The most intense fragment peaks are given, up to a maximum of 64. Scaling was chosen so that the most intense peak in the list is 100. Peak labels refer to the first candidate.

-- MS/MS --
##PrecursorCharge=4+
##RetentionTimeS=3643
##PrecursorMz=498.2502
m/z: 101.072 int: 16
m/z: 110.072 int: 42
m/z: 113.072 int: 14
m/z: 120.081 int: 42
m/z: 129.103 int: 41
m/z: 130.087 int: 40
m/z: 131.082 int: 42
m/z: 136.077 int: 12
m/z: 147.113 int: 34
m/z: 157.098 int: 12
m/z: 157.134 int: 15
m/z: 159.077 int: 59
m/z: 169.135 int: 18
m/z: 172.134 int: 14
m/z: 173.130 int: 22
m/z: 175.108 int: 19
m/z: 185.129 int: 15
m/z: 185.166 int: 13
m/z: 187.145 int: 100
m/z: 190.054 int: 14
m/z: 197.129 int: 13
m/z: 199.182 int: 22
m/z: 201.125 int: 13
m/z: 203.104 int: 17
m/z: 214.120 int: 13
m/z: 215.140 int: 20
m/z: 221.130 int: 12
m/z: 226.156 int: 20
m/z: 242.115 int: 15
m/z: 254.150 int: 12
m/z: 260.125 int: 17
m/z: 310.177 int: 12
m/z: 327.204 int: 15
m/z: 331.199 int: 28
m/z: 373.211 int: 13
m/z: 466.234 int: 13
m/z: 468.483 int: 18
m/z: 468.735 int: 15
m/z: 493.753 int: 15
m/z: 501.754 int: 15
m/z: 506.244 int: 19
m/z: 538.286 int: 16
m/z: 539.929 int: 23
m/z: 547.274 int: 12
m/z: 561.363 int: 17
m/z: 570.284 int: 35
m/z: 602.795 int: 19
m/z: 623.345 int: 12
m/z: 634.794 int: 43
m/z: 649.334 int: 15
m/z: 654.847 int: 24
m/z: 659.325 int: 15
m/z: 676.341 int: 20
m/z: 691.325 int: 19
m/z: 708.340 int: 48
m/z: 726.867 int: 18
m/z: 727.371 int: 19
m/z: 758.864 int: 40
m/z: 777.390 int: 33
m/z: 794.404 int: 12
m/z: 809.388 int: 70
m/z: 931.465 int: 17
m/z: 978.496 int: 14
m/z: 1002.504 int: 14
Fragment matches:
147.113: y1 +K
794.404: y6
931.465: y7 +H
466.234: y7^2
1002.504: y8 +A
501.754: y8^2
570.284: y9^2 +H
708.340: y11^2 +FE
758.864: y12^2 +T
506.244: y12^3
809.388: y13^2 +T
539.929: y13^3
159.077: b2 +TG
260.125: b3 +T
373.211: b4 +I
129.103: y1-H2O
130.087: y1-NH3
538.286: y9-CH4SO^2
676.341: y11-CH4SO^2
726.867: y12-CH4SO^2
777.390: y13-CH4SO^2
242.115: b3-H2O
131.082: a2
175.108: internal TT-CO
187.145: internal TI-CO
197.129: internal TI-H2O
203.104: internal TT
215.140: internal TI
110.072: Imm-H
120.081: Imm-F
727.371: y12-CH4SO^2 isotope
First choice: TGTITTFEHAHNM[Oxidation]RVMK
Conf.: tentative, 55%
Alternative assignments: TGTITTFEHAHNMRVM[Oxidation]K [tentative, 45%]
From protein: Elongation factor 2 (EEF2, P13639); Residues: 482-498; Protein's organism: Homo sapiens

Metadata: Material from Homo sapiens was analysed. Conditions of this sample: method: Q Exactive, LC-MS/MS. Proteolysis was carried out with trypsin. Fragmentation technique: HCD.